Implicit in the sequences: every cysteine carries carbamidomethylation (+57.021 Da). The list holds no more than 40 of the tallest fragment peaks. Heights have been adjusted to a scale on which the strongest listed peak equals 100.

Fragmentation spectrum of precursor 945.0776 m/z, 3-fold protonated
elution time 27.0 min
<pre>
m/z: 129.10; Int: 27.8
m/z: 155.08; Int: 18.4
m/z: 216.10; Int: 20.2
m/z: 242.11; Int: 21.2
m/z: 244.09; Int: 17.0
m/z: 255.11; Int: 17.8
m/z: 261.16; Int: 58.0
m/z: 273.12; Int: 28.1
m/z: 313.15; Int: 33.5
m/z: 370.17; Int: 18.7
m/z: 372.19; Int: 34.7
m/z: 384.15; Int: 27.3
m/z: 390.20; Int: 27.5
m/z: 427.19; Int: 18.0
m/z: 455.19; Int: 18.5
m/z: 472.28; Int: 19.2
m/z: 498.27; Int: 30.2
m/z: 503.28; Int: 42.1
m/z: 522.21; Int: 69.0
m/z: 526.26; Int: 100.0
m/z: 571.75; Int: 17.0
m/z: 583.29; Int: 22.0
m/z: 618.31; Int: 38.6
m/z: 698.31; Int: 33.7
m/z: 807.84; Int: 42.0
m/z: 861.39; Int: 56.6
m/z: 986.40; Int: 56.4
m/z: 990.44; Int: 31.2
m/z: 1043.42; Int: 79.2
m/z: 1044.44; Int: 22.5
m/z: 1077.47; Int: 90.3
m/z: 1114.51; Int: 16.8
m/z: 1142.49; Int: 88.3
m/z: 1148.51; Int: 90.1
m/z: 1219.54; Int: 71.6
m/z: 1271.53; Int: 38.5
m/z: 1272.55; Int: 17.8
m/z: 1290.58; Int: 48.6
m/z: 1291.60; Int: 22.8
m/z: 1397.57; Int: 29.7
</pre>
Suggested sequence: PGSAGGVGDCQGVEGSQAAASENEDLENK 99%
Chemical formula: C111H177N35O50S | Calculated monoisotopic mass: 2832.2104 Da | Precursor mass error: +0.2 ppm | Matched intensity: 83% | Bonds covered: 22 of 28 | From protein: Protein TMED8 (TMED8, Q6PL24) | Residues: 19-47 | Species: Homo sapiens
Matched peaks:
| m/z | ion |
|---|---|
| 261.16 | y2 |
| 390.20 | y3 |
| 503.28 | y4 |
| 618.31 | y5 |
| 861.39 | y7 |
| 990.44 | y8 |
| 1077.47 | y9 |
| 1148.51 | y10 |
| 1219.54 | y11 |
| 1290.58 | y12 |
| 155.08 | b2 |
| 242.11 | b3 |
| 313.15 | b4 |
| 370.17 | b5 |
| 427.19 | b6 |
| 526.26 | b7 |
| 583.29 | b8 |
| 698.31 | b9 |
| 986.40 | b11 |
| 1043.42 | b12 |
| 1142.49 | b13 |
| 1271.53 | b14 |
| 129.10 | y1-H2O |
| 372.19 | y3-H2O |
| 1397.57 | b16-H2O |
| 498.27 | a7 |
| 216.10 | internal-SQ |
| 244.09 | internal-EN |
| 255.11 | internal-GSQ-H2O |
| 273.12 | internal-GSQ |

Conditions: The sample material stems from Homo sapiens. Proteins were proteolysed with trypsin. These are HCD spectra.